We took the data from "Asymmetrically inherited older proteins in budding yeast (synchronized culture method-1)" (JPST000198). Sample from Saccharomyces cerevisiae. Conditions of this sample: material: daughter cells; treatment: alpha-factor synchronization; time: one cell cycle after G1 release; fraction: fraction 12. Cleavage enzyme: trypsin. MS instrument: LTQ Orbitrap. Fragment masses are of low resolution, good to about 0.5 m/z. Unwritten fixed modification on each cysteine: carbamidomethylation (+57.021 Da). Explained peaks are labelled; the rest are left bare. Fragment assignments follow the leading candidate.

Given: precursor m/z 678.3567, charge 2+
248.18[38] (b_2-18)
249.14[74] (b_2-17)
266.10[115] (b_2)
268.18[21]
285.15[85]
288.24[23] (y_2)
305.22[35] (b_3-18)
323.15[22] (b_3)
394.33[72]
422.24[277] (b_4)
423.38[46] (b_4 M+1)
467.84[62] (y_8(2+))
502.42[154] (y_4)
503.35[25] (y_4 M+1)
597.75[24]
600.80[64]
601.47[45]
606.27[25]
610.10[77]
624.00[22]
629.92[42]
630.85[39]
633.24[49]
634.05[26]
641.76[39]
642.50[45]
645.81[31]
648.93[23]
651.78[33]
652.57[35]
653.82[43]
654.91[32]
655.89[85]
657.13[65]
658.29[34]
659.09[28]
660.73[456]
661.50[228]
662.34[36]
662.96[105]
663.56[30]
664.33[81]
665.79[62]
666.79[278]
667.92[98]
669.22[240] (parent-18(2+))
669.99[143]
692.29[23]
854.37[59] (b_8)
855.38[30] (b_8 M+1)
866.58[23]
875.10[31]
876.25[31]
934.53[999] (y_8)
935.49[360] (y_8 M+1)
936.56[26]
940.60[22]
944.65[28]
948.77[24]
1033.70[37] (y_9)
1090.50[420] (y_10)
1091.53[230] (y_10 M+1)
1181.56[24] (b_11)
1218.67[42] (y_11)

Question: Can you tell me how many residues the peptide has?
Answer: Residue count: 12.

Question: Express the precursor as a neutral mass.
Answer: 1354.699 Da, where the mass equals 2 times (m/z − 1.00728).

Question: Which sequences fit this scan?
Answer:
#1 HQGVPGYDTIIR | confident

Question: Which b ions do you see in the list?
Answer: b2, b3, b4, b8 and b11.

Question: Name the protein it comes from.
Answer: Protein SKG3 (SKG3, Q06315), residues 359 to 370.